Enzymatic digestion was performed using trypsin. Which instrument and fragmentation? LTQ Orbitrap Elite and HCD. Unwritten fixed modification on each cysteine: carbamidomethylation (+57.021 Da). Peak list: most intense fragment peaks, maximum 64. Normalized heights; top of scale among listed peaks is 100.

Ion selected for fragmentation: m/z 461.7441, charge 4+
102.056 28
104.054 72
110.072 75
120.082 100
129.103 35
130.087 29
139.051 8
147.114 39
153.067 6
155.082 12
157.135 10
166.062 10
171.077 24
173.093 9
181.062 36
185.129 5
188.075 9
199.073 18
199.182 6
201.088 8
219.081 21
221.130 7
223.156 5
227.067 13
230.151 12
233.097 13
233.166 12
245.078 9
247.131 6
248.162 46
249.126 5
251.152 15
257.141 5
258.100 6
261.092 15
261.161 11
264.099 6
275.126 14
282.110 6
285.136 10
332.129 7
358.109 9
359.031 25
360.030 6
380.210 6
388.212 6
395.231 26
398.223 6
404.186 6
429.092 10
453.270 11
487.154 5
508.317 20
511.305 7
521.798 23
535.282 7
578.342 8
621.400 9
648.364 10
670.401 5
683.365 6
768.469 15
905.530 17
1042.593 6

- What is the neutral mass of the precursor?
  Subtract 1.00728 from the m/z and multiply the result by 4: 1842.947 Da.

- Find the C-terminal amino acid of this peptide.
  It is lysine (K).

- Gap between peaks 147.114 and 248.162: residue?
  The residue matching the gap of 101.048 is threonine (T), residue mass 101.048.

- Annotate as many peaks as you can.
  y1 147.114
y2 248.162
y3 395.231
y4 508.317
y5 621.400
y6 768.469
y7 905.530
y7++ 453.270
y8 1042.593
y8++ 521.798
y9++ 578.342
y11++ 670.401
b2 245.078
y1-H2O 129.103
y1-NH3 130.087
y2-H2O 230.151
b2-H2O 227.067
b3-H2O 358.109
b4-H2O 487.154
a1 102.056
AL-CO internal 157.135
EA-CO internal 173.093
AL internal 185.129
EA internal 201.088
FT-CO internal 221.130
IH-CO internal 223.156
ME-CO internal 233.097
FL-CO internal 233.166
HH-CO internal 247.131
FT internal 249.126
IH internal 251.152
HF-CO internal 257.141
ME internal 261.092
FL internal 261.161
HH internal 275.126
HF internal 285.136
MEA internal 332.129
IHH internal 388.212
HFL internal 398.223
HFLL internal 511.305
IHHF internal 535.282
immonium M 104.054
immonium H 110.072
immonium F 120.082

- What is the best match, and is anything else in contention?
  {"EDMEALIHHFLLFTK": "99%"}

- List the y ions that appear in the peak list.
  y1, y2, y3, y4, y5, y6, y7, y8, y9 and y11.

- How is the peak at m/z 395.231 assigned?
  mz=395.231; ion=y3; description=the last 3 residues (FTK), charge 1+